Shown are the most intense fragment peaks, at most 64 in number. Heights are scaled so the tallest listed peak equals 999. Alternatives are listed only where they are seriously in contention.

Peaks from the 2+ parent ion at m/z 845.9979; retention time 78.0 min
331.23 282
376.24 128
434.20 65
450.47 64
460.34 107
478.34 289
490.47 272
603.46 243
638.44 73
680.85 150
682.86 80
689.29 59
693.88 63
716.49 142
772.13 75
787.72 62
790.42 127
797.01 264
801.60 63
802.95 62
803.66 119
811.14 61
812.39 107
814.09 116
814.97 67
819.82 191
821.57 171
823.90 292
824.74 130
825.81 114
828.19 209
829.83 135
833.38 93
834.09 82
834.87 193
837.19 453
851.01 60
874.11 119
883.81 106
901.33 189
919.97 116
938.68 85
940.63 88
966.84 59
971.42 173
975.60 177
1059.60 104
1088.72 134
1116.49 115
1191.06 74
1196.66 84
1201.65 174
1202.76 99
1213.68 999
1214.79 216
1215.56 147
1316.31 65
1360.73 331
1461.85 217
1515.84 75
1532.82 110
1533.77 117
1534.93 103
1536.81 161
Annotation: y10 (1213.68) | parent-H2O²⁺ (837.19) | y11 (1360.73) | b2 (478.34) | b1 (331.23) | y2 (490.47) | y3 (603.46) | y10 isotope (1214.79) | y6 (901.33) | b8 (975.60) | b10 (1201.65) | y11²⁺ (680.85) | y4 (716.49) | b9 (1088.72) | y1 (376.24) | b6 (790.42) | y9 (1116.49) | b2-H2O (460.34) | y8 (1059.60) | b10 isotope (1202.76) | y10-NH3 (1196.66) | a2 (450.47) | b5 (689.29)
Peptide candidates:
* (tmt)-TFPGGTGQIINK(tmt) (prob. 0.99)
PTMs: a TMT 6/10/11-plex tag on the N-terminus and a TMT 6/10/11-plex tag on K12
Monoisotopic mass: 1689.9820 Da
Precursor error: -0.4 ppm
Source protein: Polypeptide N-acetylgalactosaminyltransferase 1 (GALNT1, Q10472)
Protein's organism: Homo sapiens
Observed mass: 1689.981 Da
Specificity: one end was not made by the enzyme

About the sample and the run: Biological source: Homo sapiens. The sample: fraction: 17. Peptides were produced with trypsin as the protease. Mass spectrometer Orbitrap Fusion Lumos, fragmentation CID. The fragment scans are low resolution (about ±0.5 m/z).